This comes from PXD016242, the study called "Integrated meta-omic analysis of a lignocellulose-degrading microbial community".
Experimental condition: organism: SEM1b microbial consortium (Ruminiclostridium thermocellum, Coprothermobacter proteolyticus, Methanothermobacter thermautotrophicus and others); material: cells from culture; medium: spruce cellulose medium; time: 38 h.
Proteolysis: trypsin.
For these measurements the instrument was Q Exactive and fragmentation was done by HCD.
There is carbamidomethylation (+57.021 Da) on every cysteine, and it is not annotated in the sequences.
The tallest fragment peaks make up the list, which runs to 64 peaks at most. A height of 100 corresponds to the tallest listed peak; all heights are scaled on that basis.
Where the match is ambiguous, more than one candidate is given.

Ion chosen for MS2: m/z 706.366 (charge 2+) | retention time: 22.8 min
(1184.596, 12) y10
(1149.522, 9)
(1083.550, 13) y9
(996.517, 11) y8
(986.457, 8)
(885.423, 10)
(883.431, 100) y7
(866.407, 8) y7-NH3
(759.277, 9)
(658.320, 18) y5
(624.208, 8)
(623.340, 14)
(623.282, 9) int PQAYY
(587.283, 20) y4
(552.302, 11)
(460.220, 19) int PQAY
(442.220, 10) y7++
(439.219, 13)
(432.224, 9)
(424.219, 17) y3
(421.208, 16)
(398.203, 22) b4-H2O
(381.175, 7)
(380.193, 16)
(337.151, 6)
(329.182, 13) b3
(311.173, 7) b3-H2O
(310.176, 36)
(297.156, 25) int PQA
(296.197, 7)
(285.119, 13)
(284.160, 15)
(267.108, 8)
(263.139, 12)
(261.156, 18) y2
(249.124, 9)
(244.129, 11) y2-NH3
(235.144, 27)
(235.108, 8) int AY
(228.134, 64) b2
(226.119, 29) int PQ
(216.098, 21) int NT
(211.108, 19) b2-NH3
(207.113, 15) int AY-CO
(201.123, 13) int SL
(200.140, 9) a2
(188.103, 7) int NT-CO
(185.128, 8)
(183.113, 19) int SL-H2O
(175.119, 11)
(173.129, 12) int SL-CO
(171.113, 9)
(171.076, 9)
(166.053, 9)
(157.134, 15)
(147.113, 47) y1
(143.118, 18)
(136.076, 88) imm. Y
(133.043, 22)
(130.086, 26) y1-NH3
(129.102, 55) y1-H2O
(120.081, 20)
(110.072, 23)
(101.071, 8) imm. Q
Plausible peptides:
* LNTSLPQAYYNK 99%
PTMs: none; Theoretical neutral mass: 1410.7143 Da; Cleavages seen: 9 of 11; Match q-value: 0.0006; Organism: Acetivibrio thermocellus; Residues whose order the peaks leave open: L1-N2, P6-Q7